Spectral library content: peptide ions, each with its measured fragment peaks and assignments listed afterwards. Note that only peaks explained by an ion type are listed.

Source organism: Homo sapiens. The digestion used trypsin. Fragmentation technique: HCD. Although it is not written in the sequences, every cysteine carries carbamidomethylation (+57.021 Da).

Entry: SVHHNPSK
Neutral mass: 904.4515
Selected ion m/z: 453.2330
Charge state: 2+
#mass RA assignment
70.066 428 imm P
72.082 96 imm V
84.082 940 imm K-17
87.056 57 imm N
101.108 81 imm K
110.072 837 imm H
129.103 674 y(1)-18
130.087 350 y(1)-17
147.113 560 y(1)
159.113 850 a(2)
187.108 105 b(2)
216.135 99 y(2)-18
234.146 186 y(2)
252.110 323 internal HN
275.126 200 internal HH
288.140 113 b(5)^2
306.156 297 b(3)-18
313.188 52 y(3)-18
324.168 245 b(3)
331.199 368 y(3)
351.180 89 y(6)-18^2
360.184 1000 y(6)^2
389.169 139 internal HHN
444.723 63 precursor-17^2
445.243 208 y(4)
461.225 93 b(4)
547.273 65 a(5)
575.272 271 b(5)
582.302 281 y(5)
719.358 138 y(6)
ID confidence: near certain, 99%

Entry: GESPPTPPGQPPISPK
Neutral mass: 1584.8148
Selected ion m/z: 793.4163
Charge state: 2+
#mass RA assignment
129.103 87 y(1)-18
130.087 31 y(1)-17
147.113 67 y(1)
157.098 110 internal SP-28
171.113 35 internal PT-28
181.098 26 internal PT-18
185.093 125 internal SP
187.072 60 b(2)
195.113 32 internal PP
199.109 38 internal PT
226.154 38 y(2)-18
244.166 218 y(2)
252.135 35 internal PPG
256.095 53 b(3)-18
274.104 54 b(3)
278.150 78 internal PPT-18
296.161 223 internal PPT
331.199 129 y(3)
353.146 35 b(4)-18
371.157 31 b(4)
380.193 53 internal PPGQ
383.194 106 internal SPPT
395.233 33 internal PPIS
509.292 323 y(10)^2
541.339 22 y(5)
550.811 39 y(11)-18^2
569.258 124 b(6)
620.378 27 y(6)-18
638.389 376 y(6)
647.860 47 y(13)-18^2
656.868 1000 y(13)^2
823.472 48 y(8)
920.526 116 y(9)
999.563 26 y(10)-18
1000.559 26 y(10)-18 iso1
1017.575 696 y(10)
1118.627 61 y(11)
1215.679 157 y(12)
ID confidence: near certain, 99%

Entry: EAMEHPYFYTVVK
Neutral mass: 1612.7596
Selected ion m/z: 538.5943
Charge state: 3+
#mass RA assignment
120.081 1000 imm F
129.103 264 y(1)-18
130.087 151 y(1)-17
136.076 460 imm Y
147.113 209 y(1)
173.093 70 a(2)
173.129 46 y(3)^2
183.077 67 b(2)-18
201.124 74 internal TV
246.182 125 y(2)
249.099 123 internal EH-18
267.110 105 internal EH
345.251 38 y(3)
446.300 76 y(4)
508.778 39 y(8)^2
580.220 64 b(5)-18
609.365 80 y(5)
756.436 56 y(6)
840.339 58 b(7)-18
1016.547 168 y(8)
ID confidence: near certain, 99%